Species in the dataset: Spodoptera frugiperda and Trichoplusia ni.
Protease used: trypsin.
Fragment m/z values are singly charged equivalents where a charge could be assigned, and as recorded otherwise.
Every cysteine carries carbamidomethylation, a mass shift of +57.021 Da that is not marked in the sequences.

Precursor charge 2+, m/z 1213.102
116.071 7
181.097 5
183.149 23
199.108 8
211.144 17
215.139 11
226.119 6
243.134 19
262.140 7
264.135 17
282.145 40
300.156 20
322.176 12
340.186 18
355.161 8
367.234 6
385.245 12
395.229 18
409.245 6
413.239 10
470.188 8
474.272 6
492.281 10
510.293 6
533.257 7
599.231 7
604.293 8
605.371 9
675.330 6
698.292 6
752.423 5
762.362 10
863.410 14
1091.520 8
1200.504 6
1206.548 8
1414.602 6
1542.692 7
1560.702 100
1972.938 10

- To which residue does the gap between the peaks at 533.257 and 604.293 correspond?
  The match is alanine (A): gap 71.036, residue mass 71.037.

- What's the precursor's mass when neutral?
  2424.189 Da, found by subtracting 1.00728 from the m/z and multiplying the difference by 2.

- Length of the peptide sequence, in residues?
  Peptide length = 23 residues.

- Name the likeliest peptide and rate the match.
  1. ELPLPTTIPQEDEVTSAAGDVDK (0.99)

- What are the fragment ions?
  262.140 → y2
533.257 → y5
604.293 → y6
675.330 → y7
762.362 → y8
863.410 → y9
1091.520 → y11
1206.548 → y12
1560.702 → y15
1972.938 → y19
243.134 → b2
340.186 → b3
752.423 → b7
1542.692 → y15-H2O
322.176 → b3-H2O
215.139 → a2
181.097 → internal PT-H2O
183.149 → internal LP-CO
199.108 → internal PT
211.144 → internal LP
226.119 → internal PQ
282.145 → internal PTT-H2O
300.156 → internal PTT
355.161 → internal PQE
409.245 → internal PLPT
413.239 → internal LPTT
470.188 → internal PQED
510.293 → internal PLPTT
599.231 → internal PQEDE